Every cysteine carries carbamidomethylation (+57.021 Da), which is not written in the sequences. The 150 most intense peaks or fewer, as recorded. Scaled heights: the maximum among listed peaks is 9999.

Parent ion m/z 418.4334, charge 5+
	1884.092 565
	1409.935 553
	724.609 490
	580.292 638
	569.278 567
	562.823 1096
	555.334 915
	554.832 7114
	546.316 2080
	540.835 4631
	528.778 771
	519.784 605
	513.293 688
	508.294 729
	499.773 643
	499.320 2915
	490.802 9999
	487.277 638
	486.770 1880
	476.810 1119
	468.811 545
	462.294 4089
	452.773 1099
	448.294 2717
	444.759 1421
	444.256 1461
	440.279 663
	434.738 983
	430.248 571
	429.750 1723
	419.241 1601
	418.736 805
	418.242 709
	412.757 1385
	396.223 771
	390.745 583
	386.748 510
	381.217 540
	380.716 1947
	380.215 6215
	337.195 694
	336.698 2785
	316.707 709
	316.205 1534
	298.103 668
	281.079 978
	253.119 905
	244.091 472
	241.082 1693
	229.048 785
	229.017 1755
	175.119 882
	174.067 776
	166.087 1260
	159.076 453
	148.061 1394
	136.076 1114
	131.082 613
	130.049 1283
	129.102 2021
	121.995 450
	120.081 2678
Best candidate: KRNFILDQTNVSAAAQRR
Confidence in the match: very strong, 99%
Modifications: none; Calculated monoisotopic mass: 2087.1348 Da; Precursor error: -2.0 ppm; Explained intensity: 30%; Cleavages seen: 9 of 17; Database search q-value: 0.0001; From protein: Heterogeneous nuclear ribonucleoprotein U (HNRNPU, Q00839); Position in protein: 574-591; Precursor neutral mass: 2087.131 Da
Peak annotations: 120.081 -> immonium F; 175.119 -> y1; 336.698 -> y6++; 380.215 -> y7++; 380.716 -> y7++ M+1; 381.217 -> y7++ M+2; 386.748 -> b6++; 429.750 -> y8++; 430.248 -> y8++ M+1; 444.256 -> b7++; 444.759 -> b7++ M+1; 486.770 -> y9++; 487.277 -> y9++ M+1; 499.773 -> b8-NH3++; 508.294 -> b8++; 513.293 -> y4-NH3; 528.778 -> y10-NH3++; 546.316 -> b4

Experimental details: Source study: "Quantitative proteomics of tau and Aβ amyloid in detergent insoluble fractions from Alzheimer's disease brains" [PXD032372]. organism=Homo sapiens. Sample conditions: material: frontal cortex; clinical group: Alzheimer's disease. Peptides were generated by digestion with Lys-N. Fragmentation: HCD; instrument: Orbitrap Eclipse.